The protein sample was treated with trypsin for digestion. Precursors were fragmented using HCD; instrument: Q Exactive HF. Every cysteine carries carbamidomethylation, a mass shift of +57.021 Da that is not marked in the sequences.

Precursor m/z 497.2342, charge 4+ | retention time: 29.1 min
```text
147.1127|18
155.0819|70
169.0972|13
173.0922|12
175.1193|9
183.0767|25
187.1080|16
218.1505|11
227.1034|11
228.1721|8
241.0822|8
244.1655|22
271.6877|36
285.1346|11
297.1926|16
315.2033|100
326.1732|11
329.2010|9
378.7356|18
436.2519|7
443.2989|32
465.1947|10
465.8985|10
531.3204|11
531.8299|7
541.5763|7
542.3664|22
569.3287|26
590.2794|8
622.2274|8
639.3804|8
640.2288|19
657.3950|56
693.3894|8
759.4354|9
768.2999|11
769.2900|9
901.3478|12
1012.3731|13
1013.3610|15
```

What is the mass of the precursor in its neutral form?
1984.908 Da. Working: subtract the proton mass 1.00728 from the m/z, then multiply by 4.

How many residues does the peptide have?
The peptide has 17 residues.

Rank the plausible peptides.
EAENFHEEEDVDVKPAK, 99%

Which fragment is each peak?
147.1127 [y1], 169.0972 [internal PA], 173.0922 [a2], 183.0767 [b2-H2O], 218.1505 [y2], 228.1721 [internal VK], 271.6877 [y5 2+], 285.1346 [internal FH], 297.1926 [y3-H2O], 315.2033 [y3], 329.2010 [y6 2+], 378.7356 [y7 2+], 436.2519 [y8 2+], 443.2989 [y4], 465.8985 [y12 3+], 542.3664 [y5], 639.3804 [y6-H2O], 657.3950 [y6]